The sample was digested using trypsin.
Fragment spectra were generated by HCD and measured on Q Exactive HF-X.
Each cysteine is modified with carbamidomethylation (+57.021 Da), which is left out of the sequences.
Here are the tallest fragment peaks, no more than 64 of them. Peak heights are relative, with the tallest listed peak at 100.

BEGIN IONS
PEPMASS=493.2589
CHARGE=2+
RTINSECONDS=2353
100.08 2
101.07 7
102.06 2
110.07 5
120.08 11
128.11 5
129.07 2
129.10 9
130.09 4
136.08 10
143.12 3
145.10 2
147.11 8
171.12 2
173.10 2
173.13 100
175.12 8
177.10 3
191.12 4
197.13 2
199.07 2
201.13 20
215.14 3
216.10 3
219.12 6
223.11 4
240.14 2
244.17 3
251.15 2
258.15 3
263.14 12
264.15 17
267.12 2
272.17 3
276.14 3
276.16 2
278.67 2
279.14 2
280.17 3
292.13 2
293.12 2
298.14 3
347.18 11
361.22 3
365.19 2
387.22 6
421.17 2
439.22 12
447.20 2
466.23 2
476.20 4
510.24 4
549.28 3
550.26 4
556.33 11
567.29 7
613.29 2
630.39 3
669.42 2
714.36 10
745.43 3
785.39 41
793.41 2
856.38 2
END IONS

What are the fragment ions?
mz,ion
147.11,y1
276.16,y2
439.22,y3
567.29,y4
714.36,y5
785.39,y6
201.13,b2
272.17,b3
129.10,y1-H2O
130.09,y1-NH3
258.15,y2-H2O
549.28,y4-H2O
550.26,y4-NH3
173.13,a2
244.17,a3
191.12,internal AF-CO
219.12,internal AF
276.14,internal FQ
292.13,internal QY
293.12,internal YE
347.18,internal AFQ
101.07,imm. Q
102.06,imm. E
120.08,imm. F
136.08,imm. Y

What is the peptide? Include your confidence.
1. SIAFQYEK (99%)

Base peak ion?
The peak at m/z 173.13 belongs to a2, i.e. the first 2 residues (SI), charge 1+, minus CO.

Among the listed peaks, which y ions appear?
y1, y2, y3, y4, y5 and y6.

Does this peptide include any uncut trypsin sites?
None were missed.

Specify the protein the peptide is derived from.
Energy-coupling factor transporter ATPase (RAK27_04010, A0AAW9JVY5, Carnobacterium maltaromaticum), residues 297 to 304; number of other genes with the same peptide: 2.